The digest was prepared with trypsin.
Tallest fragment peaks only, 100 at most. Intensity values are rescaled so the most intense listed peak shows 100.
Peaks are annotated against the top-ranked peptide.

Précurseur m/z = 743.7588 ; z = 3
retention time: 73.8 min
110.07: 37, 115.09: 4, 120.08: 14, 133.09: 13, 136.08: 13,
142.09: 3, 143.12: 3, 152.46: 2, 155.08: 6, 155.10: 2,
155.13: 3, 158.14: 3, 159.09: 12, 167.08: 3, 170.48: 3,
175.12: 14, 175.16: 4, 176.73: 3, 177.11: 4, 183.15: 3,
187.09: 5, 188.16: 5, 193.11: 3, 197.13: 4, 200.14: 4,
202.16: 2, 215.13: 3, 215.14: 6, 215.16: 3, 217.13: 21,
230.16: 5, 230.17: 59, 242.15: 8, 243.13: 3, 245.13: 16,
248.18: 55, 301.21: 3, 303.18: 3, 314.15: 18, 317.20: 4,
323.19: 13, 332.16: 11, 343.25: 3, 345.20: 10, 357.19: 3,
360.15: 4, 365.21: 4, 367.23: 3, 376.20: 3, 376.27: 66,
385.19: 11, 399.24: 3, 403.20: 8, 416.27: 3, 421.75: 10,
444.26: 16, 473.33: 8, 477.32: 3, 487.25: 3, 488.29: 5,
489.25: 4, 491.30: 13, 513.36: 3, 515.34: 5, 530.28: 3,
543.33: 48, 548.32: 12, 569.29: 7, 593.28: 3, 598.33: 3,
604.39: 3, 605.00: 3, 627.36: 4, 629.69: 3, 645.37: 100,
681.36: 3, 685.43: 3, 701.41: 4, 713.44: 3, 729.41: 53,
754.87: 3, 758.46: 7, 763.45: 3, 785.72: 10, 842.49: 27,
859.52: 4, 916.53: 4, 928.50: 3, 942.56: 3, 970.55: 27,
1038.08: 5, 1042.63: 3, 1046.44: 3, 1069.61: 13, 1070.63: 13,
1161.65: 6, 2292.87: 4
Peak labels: {"376.27": "y1", "491.30": "y2", "548.32": "y3", "645.37": "y4", "323.19": "y4++", "758.46": "y5", "916.53": "y7", "345.20": "b1", "444.26": "b2", "543.33": "b3", "729.41": "b4", "842.49": "b5", "970.55": "b6", "1069.61": "b7", "627.36": "y4-H2O", "317.20": "a1", "416.27": "a2", "515.34": "a3", "701.41": "a4", "942.56": "a6", "155.08": "int(PG)", "197.13": "int(VP)", "217.13": "int(PF-CO)", "242.15": "int(LQ)", "245.13": "int(PF)", "314.15": "int(PFS-H2O)", "332.16": "int(PFS)", "399.24": "int(VWL)", "403.20": "int(PFSA)", "120.08": "Imm-F", "159.09": "Imm-W", "230.17": "cleaved tag", "1070.63": "b7 M+1"}
Peptide candidates:
1. [TMT6plex]-DVVWLQVPFSALPGDK[TMT6plex] (prob. 99%)
Modified residues: a TMT 6/10/11-plex tag on the N-terminus and a TMT 6/10/11-plex tag on K16 | Precursor mass error: -2.9 ppm | Explained intensity: 63% | Cleavages seen: 13 of 15 | Precursor neutral mass: 2228.255 Da | Order taken from the database: P8-F9, S10-A11